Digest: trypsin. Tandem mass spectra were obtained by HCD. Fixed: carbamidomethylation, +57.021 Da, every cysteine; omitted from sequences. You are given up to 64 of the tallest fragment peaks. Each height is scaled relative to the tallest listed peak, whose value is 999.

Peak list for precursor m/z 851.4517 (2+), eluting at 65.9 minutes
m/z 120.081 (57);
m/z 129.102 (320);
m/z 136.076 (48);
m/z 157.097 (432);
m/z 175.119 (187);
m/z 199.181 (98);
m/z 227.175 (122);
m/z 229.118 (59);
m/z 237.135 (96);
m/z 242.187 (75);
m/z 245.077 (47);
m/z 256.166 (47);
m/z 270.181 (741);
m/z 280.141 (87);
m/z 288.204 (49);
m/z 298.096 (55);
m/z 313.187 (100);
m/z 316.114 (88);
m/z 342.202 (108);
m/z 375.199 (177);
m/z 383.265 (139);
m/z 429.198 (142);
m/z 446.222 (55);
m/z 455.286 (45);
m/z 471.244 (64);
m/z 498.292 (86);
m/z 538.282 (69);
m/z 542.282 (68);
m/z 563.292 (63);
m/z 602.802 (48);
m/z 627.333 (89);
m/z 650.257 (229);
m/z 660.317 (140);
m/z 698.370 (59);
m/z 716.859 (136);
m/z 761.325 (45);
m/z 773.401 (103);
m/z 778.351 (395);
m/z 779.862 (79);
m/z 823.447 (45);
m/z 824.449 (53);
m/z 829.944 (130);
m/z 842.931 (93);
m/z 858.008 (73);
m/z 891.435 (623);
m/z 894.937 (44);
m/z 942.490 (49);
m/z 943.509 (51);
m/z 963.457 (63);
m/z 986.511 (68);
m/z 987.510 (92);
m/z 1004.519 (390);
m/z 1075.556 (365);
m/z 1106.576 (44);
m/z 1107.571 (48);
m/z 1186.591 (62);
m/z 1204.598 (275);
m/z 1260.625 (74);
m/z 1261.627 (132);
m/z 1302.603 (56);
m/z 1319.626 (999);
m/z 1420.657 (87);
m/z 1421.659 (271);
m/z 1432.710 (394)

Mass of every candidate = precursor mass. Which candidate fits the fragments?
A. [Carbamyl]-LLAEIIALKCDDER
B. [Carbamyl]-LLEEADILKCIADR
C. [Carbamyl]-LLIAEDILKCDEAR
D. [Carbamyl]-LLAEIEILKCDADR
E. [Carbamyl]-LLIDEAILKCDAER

It's E: [Carbamyl]-LLIDEAILKCDAER.

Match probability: 99%
Fragment ions: 129.102 is a1; 157.097 is b1; 175.119 is y1; 199.181 is int LI-CO; 227.175 is int LI; 229.118 is int ID; 242.187 is a2; 245.077 is int DE; 270.181 is b2; 316.114 is int DEA; 342.202 is int LID; 375.199 is y3; 383.265 is b3; 429.198 is int IDEA; 446.222 is y7++; 471.244 is int LIDE; 498.292 is b4; 538.282 is y9++; 602.802 is y10++; 627.333 is b5; 650.257 is y5; 660.317 is y11++; 698.370 is b6; 716.859 is y12++; 761.325 is y6-NH3; 773.401 is y13++; 778.351 is y6; 842.931 is prec-NH3++; 891.435 is y7; 986.511 is y8-H2O; 1004.519 is y8; 1075.556 is y9; 1186.591 is y10-H2O; 1204.598 is y10; 1302.603 is y11-NH3; 1319.626 is y11; 1432.710 is y12